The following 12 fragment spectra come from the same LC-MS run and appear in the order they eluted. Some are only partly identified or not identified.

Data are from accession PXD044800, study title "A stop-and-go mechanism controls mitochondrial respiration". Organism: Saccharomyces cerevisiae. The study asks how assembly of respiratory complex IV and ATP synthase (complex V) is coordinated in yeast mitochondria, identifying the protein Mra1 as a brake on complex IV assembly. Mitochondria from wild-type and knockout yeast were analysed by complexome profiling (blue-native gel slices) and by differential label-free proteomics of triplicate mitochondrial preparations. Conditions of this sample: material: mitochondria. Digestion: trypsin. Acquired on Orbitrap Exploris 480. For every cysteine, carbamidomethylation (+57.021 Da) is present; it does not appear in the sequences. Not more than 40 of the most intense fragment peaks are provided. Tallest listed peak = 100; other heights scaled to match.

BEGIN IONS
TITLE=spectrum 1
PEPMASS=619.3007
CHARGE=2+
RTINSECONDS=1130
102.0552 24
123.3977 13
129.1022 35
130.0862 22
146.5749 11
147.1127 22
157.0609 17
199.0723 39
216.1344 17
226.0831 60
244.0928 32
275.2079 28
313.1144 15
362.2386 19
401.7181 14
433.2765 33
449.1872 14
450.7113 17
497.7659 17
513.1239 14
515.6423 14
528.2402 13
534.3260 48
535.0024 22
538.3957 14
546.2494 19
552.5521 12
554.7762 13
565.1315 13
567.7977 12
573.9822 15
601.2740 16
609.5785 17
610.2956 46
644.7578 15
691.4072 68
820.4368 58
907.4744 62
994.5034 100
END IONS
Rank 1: ENSSE[+14.0157]E[+14.0157]TASKK - probable
Share of listed intensity explained: 64%
What each peak is: {"102.0552": "a1", "129.1022": "y1-H2O", "130.0862": "y1-NH3", "147.1127": "y1", "216.1344": "internal SK", "226.0831": "b2-H2O", "244.0928": "b2", "275.2079": "y2", "313.1144": "b3-H2O", "362.2386": "y3", "401.7181": "y7-H2O++", "433.2765": "y4", "534.3260": "y5", "546.2494": "b10++", "554.7762": "y10++", "610.2956": "precursor-H2O++", "820.4368": "y7", "907.4744": "y8", "994.5034": "y9"}

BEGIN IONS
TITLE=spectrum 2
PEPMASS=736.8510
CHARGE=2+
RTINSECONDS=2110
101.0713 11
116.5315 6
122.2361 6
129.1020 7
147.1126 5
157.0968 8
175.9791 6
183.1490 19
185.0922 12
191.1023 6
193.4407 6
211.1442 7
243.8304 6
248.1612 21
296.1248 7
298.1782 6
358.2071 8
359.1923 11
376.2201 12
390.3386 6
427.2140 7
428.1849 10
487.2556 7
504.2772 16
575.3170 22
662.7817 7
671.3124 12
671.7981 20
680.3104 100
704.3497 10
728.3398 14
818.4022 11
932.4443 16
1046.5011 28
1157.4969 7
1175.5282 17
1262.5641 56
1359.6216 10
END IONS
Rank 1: LPSQ[+0.9840]NNNEAQQTK - probable
Share of listed intensity explained: 87%
What each peak is: {"101.0713": "immonium Q", "129.1020": "y1-H2O", "147.1126": "y1", "157.0968": "internal PS-CO", "183.1490": "a2", "185.0922": "internal PS", "211.1442": "b2", "248.1612": "y2", "298.1782": "b3", "358.2071": "y3-H2O", "359.1923": "y3-NH3", "376.2201": "y3", "427.2140": "b4", "487.2556": "y4-NH3", "504.2772": "y4", "575.3170": "y5", "671.3124": "y12-H2O++", "671.7981": "y12-NH3++", "680.3104": "y12++", "704.3497": "y6", "728.3398": "precursor-NH3++", "818.4022": "y7", "932.4443": "y8", "1046.5011": "y9", "1175.5282": "y10", "1262.5641": "y11", "1359.6216": "y12"}

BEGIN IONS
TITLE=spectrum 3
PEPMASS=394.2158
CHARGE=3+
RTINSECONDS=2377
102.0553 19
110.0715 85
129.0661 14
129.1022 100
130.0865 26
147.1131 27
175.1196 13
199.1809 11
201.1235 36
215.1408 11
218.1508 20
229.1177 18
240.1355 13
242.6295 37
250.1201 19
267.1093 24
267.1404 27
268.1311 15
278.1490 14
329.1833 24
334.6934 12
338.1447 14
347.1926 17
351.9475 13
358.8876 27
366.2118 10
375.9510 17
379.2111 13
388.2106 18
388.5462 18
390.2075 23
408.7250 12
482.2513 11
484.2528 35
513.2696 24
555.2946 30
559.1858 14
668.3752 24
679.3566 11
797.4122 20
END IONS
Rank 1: QK[+27.9949]VELAHEAK - possible; [+27.9949]-QKVELAHEAK - possible
What each peak is (first sequence): {"102.0553": "immonium E", "110.0715": "immonium H", "129.1022": "y1-H2O", "130.0865": "y1-NH3", "147.1131": "y1", "201.1235": "y2-NH3", "218.1508": "y2", "229.1177": "internal VE", "242.6295": "y4++", "267.1093": "internal HE", "268.1311": "b2-NH3", "278.1490": "y5++", "329.1833": "y3-H2O", "334.6934": "y6++", "338.1447": "internal AHE", "347.1926": "y3", "366.2118": "b3-H2O", "388.2106": "precursor-H2O+++", "388.5462": "precursor-NH3+++", "390.2075": "y7-H2O++", "408.7250": "b7-H2O++", "482.2513": "b8++", "484.2528": "y4", "513.2696": "b4", "555.2946": "y5", "668.3752": "y6", "797.4122": "y7"}

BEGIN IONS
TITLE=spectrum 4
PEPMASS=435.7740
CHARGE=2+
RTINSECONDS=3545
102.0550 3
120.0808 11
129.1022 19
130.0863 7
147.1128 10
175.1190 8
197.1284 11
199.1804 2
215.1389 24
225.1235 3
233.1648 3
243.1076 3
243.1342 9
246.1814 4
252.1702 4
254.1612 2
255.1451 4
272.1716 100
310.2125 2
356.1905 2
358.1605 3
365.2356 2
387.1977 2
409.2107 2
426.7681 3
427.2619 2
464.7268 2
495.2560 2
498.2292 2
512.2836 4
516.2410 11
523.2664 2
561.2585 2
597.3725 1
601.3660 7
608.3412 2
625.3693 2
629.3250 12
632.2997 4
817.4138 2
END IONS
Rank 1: [+27.9949]-LKNQIVK - probable
Share of listed intensity explained: 23%
What each peak is: {"129.1022": "y1-H2O", "130.0863": "y1-NH3", "147.1128": "y1", "246.1814": "y2", "252.1702": "b2-H2O", "365.2356": "y6++", "426.7681": "precursor-H2O++", "427.2619": "precursor-NH3++", "495.2560": "b4-NH3", "512.2836": "b4", "597.3725": "a5", "601.3660": "y5", "608.3412": "b5-NH3", "625.3693": "b5"}

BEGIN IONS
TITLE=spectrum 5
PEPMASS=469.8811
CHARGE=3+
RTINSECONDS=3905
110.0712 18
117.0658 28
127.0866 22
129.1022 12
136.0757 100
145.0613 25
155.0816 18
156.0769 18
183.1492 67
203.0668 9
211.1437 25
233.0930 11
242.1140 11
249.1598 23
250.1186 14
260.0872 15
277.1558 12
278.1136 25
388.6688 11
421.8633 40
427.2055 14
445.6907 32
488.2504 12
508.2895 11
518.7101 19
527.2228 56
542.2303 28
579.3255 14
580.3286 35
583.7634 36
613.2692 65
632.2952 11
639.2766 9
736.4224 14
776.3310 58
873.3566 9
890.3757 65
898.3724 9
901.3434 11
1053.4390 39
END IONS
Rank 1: SGPLYNYADRDH - confident
Share of listed intensity explained: 85%
What each peak is: {"110.0712": "immonium H", "117.0658": "a2", "127.0866": "internal GP-CO", "136.0757": "immonium Y", "145.0613": "b2", "155.0816": "internal GP", "156.0769": "y1", "183.1492": "internal PL-CO", "211.1437": "internal PL", "242.1140": "b3", "249.1598": "internal LY-CO", "250.1186": "internal YN-CO", "277.1558": "internal LY", "278.1136": "internal YN", "388.6688": "y6++", "421.8633": "y10+++", "427.2055": "y3", "445.6907": "y7++", "488.2504": "internal PLYN", "518.7101": "y8-NH3++", "527.2228": "y8++", "542.2303": "y4", "583.7634": "y9++", "613.2692": "y5", "776.3310": "y6", "873.3566": "y7-NH3", "890.3757": "y7", "1053.4390": "y8"}

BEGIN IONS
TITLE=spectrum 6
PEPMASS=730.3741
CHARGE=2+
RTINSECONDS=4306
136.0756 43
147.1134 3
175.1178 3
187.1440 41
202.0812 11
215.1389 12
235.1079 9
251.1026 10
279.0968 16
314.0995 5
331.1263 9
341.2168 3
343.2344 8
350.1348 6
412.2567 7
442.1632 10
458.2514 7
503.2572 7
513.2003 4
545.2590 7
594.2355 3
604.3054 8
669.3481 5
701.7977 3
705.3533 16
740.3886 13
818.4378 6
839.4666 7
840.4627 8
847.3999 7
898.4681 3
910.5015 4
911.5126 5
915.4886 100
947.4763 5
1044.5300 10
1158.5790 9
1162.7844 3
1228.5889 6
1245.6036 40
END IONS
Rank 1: TISNEPLTTGNE[+14.0157]R[+14.0157] - probable
Share of listed intensity explained: 61%
What each peak is: {"187.1440": "a2", "202.0812": "internal SN", "215.1389": "b2", "331.1263": "internal SNE", "458.2514": "y8++", "503.2572": "y4", "545.2590": "b5", "604.3054": "y5", "705.3533": "y6", "818.4378": "y7", "898.4681": "y8-NH3", "915.4886": "y8", "1044.5300": "y9", "1158.5790": "y10", "1228.5889": "y11-NH3", "1245.6036": "y11"}

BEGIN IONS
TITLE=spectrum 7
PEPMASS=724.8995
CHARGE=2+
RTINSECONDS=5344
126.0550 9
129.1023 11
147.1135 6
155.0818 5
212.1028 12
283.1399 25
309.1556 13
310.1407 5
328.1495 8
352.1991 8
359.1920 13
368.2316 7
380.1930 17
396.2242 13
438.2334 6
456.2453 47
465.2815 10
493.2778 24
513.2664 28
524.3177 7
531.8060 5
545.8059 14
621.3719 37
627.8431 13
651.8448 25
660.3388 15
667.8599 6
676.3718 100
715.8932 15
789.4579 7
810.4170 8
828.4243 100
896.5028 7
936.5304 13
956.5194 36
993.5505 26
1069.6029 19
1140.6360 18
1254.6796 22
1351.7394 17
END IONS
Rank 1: PPNALKPAFGPPDK - confident
Share of listed intensity explained: 95%
What each peak is: {"129.1023": "y1-H2O", "147.1135": "y1", "155.0818": "internal GP", "212.1028": "internal PN", "283.1399": "internal PNA", "309.1556": "b3", "310.1407": "internal PPD", "352.1991": "a4", "359.1920": "y3", "380.1930": "b4", "396.2242": "internal PNAL", "438.2334": "y4-H2O", "456.2453": "y4", "465.2815": "a5", "493.2778": "b5", "513.2664": "y5", "524.3177": "internal PNALK", "545.8059": "b11++", "621.3719": "b6", "627.8431": "y12++", "651.8448": "b13++", "660.3388": "y6", "667.8599": "y13-NH3++", "676.3718": "y13++", "715.8932": "precursor-H2O++", "789.4579": "b8", "810.4170": "y8-H2O", "828.4243": "y8", "936.5304": "b9", "956.5194": "y9", "993.5505": "b10", "1069.6029": "y10", "1140.6360": "y11", "1254.6796": "y12", "1351.7394": "y13"}

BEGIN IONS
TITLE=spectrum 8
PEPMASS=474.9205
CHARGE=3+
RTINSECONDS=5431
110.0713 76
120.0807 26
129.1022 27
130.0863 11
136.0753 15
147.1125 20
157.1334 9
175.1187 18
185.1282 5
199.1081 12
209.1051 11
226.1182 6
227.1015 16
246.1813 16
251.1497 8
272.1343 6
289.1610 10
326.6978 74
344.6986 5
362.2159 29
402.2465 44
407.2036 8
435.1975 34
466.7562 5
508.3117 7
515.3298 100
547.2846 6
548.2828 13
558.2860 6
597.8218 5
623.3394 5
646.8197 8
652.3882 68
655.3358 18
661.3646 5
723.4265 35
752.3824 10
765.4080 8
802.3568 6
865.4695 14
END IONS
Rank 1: LN[+0.9840]SNKLEDYVVK - probable
Share of listed intensity explained: 20%
What each peak is: {"129.1022": "y1-H2O", "130.0863": "y1-NH3", "136.0753": "immonium Y", "147.1125": "y1", "246.1813": "y2", "508.3117": "y4", "558.2860": "b5", "597.8218": "y10++", "623.3394": "y5", "646.8197": "y11-NH3++", "655.3358": "y11++", "752.3824": "y6", "865.4695": "y7"}

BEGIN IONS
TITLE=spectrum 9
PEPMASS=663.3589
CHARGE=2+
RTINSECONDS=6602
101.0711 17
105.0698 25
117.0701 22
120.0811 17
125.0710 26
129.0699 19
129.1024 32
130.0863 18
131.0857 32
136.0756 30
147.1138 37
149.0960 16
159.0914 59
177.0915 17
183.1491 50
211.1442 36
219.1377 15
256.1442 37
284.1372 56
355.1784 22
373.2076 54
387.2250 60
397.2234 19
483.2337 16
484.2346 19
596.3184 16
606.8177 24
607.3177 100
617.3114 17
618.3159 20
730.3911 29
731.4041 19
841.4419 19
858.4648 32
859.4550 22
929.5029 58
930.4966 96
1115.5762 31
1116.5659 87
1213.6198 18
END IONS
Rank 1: LPWAQLTEPE[+14.0157]K - possible; LPWAQLTE[+14.0157]PEK - possible
What each peak is (first sequence): {"101.0711": "immonium Q", "129.1024": "y1-H2O", "130.0863": "y1-NH3", "147.1138": "y1", "159.0914": "immonium W", "183.1491": "a2", "211.1442": "b2", "355.1784": "internal PWA", "387.2250": "y3", "397.2234": "b3", "483.2337": "internal PWAQ", "596.3184": "b5", "606.8177": "y10++", "617.3114": "y5", "730.3911": "y6", "841.4419": "y7-NH3", "858.4648": "y7", "929.5029": "y8", "1115.5762": "y9"}

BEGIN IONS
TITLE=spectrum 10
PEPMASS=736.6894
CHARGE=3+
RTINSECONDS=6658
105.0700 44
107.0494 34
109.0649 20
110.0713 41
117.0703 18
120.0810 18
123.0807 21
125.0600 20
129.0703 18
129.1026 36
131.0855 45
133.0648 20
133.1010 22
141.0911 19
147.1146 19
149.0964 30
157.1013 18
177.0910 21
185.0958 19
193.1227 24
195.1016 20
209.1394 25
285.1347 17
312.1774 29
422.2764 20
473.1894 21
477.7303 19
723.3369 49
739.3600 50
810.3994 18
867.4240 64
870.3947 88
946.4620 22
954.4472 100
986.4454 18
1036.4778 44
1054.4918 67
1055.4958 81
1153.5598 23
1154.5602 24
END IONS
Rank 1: [+27.9949]-VSEELHFPSVTSGASDDFKK - probable
Share of listed intensity explained: 61%
What each peak is: {"110.0713": "immonium H", "120.0810": "immonium F", "129.1026": "y1-H2O", "147.1146": "y1", "285.1347": "internal HF", "422.2764": "y3", "473.1894": "b4", "477.7303": "y9++", "723.3369": "b6", "739.3600": "y6", "810.3994": "y7", "867.4240": "y8", "870.3947": "b7", "954.4472": "y9", "1036.4778": "b9-H2O", "1054.4918": "b9", "1055.4958": "y10", "1153.5598": "b10", "1154.5602": "y11"}

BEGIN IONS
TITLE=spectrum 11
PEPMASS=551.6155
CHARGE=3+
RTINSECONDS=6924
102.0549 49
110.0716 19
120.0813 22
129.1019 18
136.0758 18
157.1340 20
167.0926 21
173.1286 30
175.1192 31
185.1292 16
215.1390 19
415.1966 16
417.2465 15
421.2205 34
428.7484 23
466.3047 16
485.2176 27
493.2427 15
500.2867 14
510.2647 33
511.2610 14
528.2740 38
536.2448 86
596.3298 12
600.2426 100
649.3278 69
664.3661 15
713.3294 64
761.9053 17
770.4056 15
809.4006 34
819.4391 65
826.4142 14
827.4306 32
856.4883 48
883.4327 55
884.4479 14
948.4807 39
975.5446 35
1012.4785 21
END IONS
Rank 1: IAGTGQIEGLLDYM[+15.9949]R - confident
Share of listed intensity explained: 67%
What each peak is: {"102.0549": "immonium E", "136.0758": "immonium Y", "157.1340": "a2", "175.1192": "y1", "185.1292": "b2", "421.2205": "y3-CH4SO", "485.2176": "y3", "500.2867": "a6", "510.2647": "b6-H2O", "528.2740": "b6", "536.2448": "y4-CH4SO", "600.2426": "y4", "649.3278": "y5-CH4SO", "713.3294": "y5", "770.4056": "b8", "819.4391": "y7-CH4SO", "826.4142": "y6", "827.4306": "b9", "883.4327": "y7", "948.4807": "y8-CH4SO", "1012.4785": "y8"}

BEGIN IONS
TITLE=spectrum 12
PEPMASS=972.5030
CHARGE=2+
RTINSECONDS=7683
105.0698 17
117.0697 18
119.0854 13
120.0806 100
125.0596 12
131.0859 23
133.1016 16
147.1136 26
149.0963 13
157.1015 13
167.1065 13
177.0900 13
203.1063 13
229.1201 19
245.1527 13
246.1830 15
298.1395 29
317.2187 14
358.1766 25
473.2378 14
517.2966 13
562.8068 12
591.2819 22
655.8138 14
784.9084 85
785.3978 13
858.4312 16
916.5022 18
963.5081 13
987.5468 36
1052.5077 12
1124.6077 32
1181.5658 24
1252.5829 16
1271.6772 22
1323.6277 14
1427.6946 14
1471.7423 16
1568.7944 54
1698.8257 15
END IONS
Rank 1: [+27.9949]-ISFPAEFHAQTAVEAAVK - likely; IS[+27.9949]FPAEFHAQTAVEAAVK - unlikely
What each peak is (first sequence): {"120.0806": "immonium F", "147.1136": "y1", "229.1201": "b2", "246.1830": "y2", "298.1395": "internal PAE", "317.2187": "y3", "358.1766": "b3-H2O", "473.2378": "b4", "517.2966": "y5", "562.8068": "y11++", "655.8138": "b12-H2O++", "784.9084": "y15++", "858.4312": "y16++", "916.5022": "y9", "963.5081": "precursor-H2O++", "987.5468": "y10", "1124.6077": "y11", "1271.6772": "y12", "1427.6946": "b13", "1471.7423": "y14", "1568.7944": "y15", "1698.8257": "b16"}